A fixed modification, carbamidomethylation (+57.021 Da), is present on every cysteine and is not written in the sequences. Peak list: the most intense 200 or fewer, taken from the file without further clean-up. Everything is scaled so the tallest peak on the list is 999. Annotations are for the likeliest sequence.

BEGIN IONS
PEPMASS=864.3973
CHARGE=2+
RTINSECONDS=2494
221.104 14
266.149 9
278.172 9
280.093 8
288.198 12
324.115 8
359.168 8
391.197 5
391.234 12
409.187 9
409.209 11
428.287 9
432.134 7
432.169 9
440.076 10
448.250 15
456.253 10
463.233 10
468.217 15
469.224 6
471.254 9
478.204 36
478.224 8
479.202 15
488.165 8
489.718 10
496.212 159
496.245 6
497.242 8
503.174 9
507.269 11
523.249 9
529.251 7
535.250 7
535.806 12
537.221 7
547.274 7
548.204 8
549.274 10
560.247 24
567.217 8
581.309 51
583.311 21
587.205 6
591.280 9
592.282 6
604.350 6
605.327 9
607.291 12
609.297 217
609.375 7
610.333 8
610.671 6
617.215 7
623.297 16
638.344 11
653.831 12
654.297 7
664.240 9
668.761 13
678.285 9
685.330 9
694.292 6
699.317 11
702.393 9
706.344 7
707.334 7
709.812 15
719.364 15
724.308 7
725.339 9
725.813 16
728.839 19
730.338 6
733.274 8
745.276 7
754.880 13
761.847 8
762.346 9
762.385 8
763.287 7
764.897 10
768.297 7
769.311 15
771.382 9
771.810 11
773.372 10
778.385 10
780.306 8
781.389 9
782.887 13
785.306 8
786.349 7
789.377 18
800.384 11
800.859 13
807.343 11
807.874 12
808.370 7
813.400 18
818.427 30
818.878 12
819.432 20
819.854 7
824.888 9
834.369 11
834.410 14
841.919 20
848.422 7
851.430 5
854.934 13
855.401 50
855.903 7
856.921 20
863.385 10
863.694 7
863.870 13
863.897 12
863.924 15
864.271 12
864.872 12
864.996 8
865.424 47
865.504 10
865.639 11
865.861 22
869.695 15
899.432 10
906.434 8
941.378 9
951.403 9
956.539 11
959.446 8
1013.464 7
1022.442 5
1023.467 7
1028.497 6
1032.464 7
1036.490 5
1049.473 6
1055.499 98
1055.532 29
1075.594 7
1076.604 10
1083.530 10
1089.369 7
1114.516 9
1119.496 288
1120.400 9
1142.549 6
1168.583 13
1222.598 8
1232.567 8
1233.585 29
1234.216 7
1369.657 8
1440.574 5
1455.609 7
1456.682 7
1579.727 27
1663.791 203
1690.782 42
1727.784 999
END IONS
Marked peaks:
parent: 1727.784
y9: 1119.496
b6: 609.297
b5: 496.212
y9-CH4SO: 1055.499
b5-H2O: 478.204
y9++: 560.247
y12++: 728.839
a5: 468.217
y10-CH4SO: 1168.583
y14++: 807.874
y11++: 685.330
y7: 951.403
b9: 906.434
y12: 1456.682
b7: 706.344
y14++ 13C: 808.370
a5 13C: 469.224
y8: 1022.442
Matches:
* (ac)-AGTSHIPAEEM(ox)EELR - 90%
Elemental formula: C71H114N20O28S
Matched intensity: 51%
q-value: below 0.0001
Precursor neutral mass: 1726.780 Da
Stretches of unproven order: G2-T3, E10-R15

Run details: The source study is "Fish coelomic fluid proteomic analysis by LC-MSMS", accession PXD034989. Proteins were cut into peptides with trypsin. Spectra from timsTOF Pro.